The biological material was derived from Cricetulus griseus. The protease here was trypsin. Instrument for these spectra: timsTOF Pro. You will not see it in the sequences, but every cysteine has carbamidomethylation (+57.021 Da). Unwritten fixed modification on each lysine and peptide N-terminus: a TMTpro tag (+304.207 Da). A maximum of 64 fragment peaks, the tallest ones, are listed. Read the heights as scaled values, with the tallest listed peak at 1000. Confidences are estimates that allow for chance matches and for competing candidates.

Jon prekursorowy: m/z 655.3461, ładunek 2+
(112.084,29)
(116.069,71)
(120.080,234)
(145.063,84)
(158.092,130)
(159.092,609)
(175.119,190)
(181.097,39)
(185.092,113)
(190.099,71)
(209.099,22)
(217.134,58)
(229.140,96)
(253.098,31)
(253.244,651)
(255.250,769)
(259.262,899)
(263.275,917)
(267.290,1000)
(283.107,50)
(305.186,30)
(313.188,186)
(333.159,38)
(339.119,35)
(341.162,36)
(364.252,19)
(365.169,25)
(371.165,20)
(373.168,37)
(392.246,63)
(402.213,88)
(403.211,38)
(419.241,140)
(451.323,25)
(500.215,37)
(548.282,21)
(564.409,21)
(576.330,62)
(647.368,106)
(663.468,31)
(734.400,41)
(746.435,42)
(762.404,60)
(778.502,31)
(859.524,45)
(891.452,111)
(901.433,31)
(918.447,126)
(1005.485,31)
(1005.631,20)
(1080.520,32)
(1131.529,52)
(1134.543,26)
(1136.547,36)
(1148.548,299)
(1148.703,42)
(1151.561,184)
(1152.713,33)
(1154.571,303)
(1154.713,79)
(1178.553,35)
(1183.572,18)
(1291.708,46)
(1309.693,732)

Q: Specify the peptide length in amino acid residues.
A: Residues: 8.

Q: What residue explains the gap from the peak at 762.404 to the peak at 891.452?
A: The residue matching the gap of 129.048 is glutamate (E), residue mass 129.043.

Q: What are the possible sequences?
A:
* SPSWEPFR 0.98

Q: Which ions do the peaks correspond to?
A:
F immonium: 120.080
y(1)-NH3: 158.092
W immonium: 159.092
y(1): 175.119
a(1): 364.252
b(1): 392.246
y(3)-NH3: 402.213
y(3): 419.241
y(4): 548.282
b(3): 576.330
b(4): 762.404
b(5): 891.452
y(7): 918.447
p: 1309.693